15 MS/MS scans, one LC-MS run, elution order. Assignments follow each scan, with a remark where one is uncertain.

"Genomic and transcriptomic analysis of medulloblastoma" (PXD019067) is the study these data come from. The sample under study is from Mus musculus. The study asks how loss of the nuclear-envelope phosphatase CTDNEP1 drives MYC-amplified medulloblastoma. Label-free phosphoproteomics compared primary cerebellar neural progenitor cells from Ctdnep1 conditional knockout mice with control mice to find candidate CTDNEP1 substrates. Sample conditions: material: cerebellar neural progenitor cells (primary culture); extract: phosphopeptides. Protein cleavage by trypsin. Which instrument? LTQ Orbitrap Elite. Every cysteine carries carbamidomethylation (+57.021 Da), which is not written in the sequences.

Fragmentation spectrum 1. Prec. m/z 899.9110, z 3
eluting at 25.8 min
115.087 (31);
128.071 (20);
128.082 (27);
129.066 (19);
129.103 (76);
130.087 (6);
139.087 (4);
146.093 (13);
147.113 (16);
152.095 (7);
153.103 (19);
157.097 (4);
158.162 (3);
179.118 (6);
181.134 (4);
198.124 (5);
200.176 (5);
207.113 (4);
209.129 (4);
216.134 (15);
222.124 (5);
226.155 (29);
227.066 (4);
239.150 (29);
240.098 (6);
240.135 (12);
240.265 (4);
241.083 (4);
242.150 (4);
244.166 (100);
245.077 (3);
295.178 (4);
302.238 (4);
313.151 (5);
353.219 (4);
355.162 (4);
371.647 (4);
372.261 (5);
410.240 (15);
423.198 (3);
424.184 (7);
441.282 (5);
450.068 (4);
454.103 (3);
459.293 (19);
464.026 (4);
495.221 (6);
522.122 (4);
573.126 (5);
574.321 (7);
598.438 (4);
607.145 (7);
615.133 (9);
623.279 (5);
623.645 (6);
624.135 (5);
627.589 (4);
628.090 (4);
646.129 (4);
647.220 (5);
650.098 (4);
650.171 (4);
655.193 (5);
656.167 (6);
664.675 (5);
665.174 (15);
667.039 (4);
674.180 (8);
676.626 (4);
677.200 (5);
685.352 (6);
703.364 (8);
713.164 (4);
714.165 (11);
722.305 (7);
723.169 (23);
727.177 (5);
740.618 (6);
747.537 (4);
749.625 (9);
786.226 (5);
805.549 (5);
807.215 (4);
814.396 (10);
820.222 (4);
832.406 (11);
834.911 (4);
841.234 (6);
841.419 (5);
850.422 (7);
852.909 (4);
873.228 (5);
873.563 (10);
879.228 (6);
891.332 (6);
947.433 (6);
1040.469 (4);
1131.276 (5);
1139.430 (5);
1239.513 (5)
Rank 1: none found

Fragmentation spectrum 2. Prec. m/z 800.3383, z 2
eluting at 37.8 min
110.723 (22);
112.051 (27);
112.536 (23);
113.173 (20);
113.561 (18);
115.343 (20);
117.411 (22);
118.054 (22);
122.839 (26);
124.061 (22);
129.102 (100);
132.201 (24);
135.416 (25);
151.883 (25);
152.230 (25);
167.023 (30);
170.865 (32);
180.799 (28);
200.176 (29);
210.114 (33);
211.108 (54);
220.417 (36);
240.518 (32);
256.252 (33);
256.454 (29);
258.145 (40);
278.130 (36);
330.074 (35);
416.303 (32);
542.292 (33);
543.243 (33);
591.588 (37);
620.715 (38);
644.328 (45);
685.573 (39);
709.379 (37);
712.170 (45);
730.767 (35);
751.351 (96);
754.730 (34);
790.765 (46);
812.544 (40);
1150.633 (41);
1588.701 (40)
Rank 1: none found

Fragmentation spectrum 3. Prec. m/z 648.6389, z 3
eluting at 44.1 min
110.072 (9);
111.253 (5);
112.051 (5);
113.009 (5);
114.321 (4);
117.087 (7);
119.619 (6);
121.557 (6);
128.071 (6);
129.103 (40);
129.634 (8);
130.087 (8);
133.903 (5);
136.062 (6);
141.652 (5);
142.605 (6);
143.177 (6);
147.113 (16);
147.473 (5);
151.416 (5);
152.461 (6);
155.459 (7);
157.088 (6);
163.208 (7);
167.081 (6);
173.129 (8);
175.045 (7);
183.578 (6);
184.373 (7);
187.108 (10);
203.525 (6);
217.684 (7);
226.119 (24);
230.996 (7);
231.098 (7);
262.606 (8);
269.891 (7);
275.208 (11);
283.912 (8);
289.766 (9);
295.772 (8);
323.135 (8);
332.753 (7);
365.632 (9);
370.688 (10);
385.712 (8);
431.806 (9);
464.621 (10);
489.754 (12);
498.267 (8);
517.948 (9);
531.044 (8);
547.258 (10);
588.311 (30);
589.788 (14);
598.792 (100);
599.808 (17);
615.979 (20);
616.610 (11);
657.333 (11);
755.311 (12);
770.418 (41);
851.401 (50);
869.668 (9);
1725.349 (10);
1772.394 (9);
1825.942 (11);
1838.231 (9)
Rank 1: LEQHSQQPQLS(ph)PATSGR (confidence 90%)
Ion assignments:
y6: 588.311
y7: 755.311
y10^2: 547.258
b7: 851.401
y7-H3PO4: 657.333
y8-H3PO4: 770.418
y8-H3PO4^2: 385.712
y10-H3PO4^2: 498.267
parent-H3PO4^3: 615.979
immonium H: 110.072

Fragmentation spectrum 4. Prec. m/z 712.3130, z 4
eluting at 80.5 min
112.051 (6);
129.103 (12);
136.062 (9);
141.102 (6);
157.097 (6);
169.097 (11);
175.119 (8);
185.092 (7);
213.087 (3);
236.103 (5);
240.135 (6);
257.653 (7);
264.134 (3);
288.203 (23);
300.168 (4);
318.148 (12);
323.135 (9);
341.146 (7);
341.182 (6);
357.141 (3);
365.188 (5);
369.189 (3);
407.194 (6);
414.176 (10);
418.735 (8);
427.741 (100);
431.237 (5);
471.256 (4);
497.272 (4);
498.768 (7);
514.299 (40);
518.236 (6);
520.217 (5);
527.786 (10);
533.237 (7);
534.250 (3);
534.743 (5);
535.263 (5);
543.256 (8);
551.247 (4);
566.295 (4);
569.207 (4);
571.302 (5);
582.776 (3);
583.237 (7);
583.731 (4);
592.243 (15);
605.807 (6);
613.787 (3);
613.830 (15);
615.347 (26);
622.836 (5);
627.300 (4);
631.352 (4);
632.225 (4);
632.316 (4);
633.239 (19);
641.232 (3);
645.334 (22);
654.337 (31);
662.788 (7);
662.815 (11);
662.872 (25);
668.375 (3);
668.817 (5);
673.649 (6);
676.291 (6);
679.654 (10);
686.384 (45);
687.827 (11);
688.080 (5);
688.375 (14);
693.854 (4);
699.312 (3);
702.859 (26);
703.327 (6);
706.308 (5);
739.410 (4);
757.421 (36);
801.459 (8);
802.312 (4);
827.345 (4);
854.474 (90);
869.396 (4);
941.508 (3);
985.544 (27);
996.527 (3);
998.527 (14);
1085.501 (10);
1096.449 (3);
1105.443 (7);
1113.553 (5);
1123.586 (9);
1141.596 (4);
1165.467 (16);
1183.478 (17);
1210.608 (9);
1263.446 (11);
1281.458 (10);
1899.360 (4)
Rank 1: not identified

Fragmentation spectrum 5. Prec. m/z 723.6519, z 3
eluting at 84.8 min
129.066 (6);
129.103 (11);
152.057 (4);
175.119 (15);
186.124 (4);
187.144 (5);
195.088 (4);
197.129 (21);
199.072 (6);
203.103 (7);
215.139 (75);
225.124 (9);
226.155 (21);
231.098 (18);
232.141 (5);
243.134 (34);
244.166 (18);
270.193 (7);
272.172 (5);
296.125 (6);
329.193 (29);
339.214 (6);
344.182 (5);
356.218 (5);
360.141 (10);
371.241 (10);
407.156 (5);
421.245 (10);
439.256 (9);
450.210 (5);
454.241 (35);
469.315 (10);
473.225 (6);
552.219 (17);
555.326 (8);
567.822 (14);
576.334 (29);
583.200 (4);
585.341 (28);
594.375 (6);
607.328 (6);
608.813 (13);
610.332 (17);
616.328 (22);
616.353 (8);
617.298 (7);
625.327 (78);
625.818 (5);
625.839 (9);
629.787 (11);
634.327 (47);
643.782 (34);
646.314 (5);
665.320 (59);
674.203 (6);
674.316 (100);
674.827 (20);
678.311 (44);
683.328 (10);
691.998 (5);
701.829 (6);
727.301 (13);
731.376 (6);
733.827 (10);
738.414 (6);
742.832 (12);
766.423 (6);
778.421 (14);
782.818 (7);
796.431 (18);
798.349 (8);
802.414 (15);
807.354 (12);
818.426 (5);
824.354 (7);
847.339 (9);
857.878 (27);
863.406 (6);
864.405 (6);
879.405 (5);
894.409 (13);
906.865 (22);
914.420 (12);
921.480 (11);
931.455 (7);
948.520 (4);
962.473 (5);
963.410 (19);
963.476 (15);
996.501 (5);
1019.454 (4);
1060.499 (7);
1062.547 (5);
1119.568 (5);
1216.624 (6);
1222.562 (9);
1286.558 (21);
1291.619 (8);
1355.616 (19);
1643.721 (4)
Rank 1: RLSSYQIS(ph)MEMLEDSSGR (confidence 20%); or RLSSY(ph)QISMEMLEDSSGR (confidence 15%); or something unlisted (confidence 65%)
Ion assignments (best match):
y1: 175.119
y2: 232.141
y8: 894.409
y15^2: 906.865
b2: 270.193
y15-H3PO4^2: 857.878
b3-H2O: 339.214

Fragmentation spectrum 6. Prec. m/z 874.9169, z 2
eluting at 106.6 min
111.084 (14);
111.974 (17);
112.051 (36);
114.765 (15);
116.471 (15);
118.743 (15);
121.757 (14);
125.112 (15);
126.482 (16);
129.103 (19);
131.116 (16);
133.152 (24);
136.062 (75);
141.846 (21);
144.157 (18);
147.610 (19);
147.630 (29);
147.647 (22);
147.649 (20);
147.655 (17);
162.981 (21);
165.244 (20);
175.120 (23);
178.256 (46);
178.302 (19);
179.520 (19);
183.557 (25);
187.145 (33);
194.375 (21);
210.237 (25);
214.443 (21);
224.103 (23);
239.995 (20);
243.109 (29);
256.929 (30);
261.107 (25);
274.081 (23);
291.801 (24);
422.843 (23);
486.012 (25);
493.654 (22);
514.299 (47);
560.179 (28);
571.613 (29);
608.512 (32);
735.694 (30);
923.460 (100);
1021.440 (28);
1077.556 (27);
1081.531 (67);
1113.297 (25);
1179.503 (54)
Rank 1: TLNQLGTPQDS(ph)PELR (confidence 75%); or something unlisted (confidence 25%)
Ion assignments:
y1: 175.120
y4: 514.299
y8: 1021.440
y10: 1179.503
y8-H3PO4: 923.460
y10-H3PO4: 1081.531
a2: 187.145

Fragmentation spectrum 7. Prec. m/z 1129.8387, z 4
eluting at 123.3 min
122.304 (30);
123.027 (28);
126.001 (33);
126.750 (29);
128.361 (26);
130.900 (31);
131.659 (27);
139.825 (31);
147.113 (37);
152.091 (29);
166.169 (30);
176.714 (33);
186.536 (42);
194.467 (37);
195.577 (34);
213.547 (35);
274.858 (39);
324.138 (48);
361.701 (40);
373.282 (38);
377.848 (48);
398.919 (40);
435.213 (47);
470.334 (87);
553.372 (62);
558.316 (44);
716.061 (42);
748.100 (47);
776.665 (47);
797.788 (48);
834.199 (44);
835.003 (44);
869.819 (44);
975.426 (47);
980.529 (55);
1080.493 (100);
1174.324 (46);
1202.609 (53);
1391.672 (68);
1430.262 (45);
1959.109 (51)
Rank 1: not identified

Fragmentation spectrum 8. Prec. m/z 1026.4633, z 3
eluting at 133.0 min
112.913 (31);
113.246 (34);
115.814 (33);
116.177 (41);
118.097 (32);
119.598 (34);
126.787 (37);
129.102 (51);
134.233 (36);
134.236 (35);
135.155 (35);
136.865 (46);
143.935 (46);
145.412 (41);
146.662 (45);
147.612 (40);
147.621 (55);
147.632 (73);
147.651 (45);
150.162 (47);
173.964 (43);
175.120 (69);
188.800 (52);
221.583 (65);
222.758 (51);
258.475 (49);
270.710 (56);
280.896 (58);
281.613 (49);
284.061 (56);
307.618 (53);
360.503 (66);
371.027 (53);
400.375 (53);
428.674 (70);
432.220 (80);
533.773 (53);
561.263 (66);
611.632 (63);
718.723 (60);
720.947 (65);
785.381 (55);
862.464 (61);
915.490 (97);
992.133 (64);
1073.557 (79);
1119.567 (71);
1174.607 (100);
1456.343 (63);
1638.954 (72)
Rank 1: KYEQTVQELSSACS(ph)PDTSALQLEQER (confidence 50%); or KYEQTVQELSS(ph)ACSPDTSALQLEQER (confidence 15%); or KYEQTVQELS(ph)SACSPDTSALQLEQER (confidence 15%); or something unlisted (confidence 20%)
Ion assignments (best match):
y1: 175.120
y3: 432.220
y4: 561.263
y7: 915.490
y9: 1073.557
y10: 1174.607
b9: 1119.567
y6-NH3: 785.381

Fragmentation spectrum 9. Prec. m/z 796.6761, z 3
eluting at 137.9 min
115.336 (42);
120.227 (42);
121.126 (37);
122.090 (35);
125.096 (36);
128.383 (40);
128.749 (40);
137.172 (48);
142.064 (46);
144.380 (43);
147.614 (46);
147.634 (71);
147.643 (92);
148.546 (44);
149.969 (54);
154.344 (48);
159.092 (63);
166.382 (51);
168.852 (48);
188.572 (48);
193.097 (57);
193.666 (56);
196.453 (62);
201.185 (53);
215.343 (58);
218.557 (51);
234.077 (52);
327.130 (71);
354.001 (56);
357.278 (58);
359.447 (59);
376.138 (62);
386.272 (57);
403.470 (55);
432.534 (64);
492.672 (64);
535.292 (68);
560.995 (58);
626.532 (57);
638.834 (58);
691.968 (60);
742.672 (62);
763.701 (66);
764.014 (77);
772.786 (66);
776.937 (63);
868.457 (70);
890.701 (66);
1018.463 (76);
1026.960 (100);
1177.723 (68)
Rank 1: no reliable match

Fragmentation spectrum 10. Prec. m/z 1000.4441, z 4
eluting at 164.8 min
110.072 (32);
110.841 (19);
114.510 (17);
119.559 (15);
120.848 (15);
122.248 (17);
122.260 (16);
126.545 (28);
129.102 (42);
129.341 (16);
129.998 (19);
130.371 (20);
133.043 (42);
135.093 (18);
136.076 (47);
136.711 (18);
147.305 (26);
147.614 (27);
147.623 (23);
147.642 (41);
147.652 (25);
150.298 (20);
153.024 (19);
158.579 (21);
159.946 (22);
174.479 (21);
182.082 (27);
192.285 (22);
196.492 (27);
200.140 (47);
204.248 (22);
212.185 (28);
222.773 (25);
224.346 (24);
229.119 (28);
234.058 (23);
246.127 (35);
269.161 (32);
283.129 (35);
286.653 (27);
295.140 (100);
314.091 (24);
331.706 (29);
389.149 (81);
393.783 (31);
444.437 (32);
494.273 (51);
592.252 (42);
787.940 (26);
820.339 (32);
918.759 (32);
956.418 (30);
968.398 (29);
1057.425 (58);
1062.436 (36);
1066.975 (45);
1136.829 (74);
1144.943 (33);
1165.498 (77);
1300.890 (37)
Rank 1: unidentified

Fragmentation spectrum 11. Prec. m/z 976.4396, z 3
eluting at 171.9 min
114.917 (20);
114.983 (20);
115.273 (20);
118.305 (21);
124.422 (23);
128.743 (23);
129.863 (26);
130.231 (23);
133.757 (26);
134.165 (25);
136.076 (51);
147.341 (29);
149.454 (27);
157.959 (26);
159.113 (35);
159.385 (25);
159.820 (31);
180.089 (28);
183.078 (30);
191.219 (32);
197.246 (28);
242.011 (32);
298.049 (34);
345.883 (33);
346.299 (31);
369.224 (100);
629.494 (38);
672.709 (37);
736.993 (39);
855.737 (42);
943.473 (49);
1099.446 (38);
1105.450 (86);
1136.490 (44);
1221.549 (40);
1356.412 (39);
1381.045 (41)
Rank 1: none found

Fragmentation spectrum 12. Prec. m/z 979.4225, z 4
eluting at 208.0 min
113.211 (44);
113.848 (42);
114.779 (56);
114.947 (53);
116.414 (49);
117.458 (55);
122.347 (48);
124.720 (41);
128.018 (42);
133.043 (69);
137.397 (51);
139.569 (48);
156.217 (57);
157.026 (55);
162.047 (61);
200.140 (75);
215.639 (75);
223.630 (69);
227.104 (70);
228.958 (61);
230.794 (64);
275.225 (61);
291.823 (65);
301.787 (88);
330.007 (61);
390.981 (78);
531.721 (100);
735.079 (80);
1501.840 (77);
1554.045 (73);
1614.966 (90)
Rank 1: unknown

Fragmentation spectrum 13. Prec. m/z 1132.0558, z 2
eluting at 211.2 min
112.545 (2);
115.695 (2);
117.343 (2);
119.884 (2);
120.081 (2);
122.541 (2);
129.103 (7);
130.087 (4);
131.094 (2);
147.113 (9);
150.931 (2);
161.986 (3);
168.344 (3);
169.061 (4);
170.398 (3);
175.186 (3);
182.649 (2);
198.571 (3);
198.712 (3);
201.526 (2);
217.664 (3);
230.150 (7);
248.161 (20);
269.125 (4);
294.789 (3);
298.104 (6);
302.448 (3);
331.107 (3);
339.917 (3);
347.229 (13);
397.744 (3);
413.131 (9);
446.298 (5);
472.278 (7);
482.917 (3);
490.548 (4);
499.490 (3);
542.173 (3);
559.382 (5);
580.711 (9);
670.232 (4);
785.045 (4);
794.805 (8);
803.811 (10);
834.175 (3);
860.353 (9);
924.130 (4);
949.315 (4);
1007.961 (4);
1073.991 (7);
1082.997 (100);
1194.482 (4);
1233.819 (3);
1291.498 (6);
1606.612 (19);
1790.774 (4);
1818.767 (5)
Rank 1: KNLLELVEY(ph)T(ph)HM(ox)LRVTK (confidence 35%); or something unlisted (confidence 65%)
Ion assignments:
y1: 147.113
y2: 248.161
y3: 347.229
y1-H2O: 129.103
y1-NH3: 130.087
y2-H2O: 230.150

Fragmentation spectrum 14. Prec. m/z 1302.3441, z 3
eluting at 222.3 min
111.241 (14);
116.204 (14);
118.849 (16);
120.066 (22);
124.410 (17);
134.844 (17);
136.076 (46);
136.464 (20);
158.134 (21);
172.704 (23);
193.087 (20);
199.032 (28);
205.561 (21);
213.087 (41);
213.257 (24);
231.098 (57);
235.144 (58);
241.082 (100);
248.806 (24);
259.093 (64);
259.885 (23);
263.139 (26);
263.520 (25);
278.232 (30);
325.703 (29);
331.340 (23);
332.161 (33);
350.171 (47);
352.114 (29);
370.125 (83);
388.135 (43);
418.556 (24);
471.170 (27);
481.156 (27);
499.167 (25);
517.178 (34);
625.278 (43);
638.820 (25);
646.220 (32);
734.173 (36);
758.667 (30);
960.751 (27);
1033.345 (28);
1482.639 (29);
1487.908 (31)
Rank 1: none found

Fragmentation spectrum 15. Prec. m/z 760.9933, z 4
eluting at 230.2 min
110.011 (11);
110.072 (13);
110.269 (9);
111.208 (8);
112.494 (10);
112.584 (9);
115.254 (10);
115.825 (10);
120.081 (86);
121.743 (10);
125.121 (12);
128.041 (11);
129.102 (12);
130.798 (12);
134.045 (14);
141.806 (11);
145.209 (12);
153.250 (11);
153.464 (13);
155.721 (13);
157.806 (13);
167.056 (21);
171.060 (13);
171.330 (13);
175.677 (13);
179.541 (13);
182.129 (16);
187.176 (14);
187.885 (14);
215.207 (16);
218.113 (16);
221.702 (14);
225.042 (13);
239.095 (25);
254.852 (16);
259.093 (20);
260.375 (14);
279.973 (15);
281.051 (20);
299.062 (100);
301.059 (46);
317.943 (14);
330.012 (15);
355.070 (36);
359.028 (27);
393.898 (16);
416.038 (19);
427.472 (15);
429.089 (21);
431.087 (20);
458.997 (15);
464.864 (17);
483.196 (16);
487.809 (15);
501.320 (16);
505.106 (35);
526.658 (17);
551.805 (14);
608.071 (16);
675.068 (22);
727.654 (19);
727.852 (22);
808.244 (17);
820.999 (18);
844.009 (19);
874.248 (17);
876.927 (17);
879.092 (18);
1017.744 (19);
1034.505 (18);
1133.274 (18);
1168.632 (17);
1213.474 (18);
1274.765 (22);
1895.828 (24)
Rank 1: unknown